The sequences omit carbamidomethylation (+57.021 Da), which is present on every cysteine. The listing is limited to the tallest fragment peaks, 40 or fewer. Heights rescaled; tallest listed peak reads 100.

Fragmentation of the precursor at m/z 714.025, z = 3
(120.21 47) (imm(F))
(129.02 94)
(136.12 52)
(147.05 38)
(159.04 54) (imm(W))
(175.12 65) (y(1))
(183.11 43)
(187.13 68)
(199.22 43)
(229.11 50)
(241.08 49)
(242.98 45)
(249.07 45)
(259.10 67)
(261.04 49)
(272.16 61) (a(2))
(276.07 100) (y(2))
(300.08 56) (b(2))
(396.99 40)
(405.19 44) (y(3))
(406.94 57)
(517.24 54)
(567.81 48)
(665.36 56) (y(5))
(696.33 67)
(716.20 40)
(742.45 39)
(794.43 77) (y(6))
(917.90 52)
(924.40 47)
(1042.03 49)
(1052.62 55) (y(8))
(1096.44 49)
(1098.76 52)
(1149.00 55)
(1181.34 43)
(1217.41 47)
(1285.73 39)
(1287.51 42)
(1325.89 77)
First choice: WLLATAGVEFEEEFLETR (99%)
Mods: none; Formula: C99H146N22O31; Monoisotopic mass: 2139.0524 Da; Explained intensity: 29%; Bond coverage: 7 of 17

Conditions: This one is from Rattus norvegicus. Sample details: material: cortical neuron lysate; time: 7 days in vitro; extract: GST-14-3-3 epsilon pull-down. The enzyme used for digestion was trypsin. The peptides were measured on Orbitrap Fusion. Fragment tolerance: 0.5 m/z.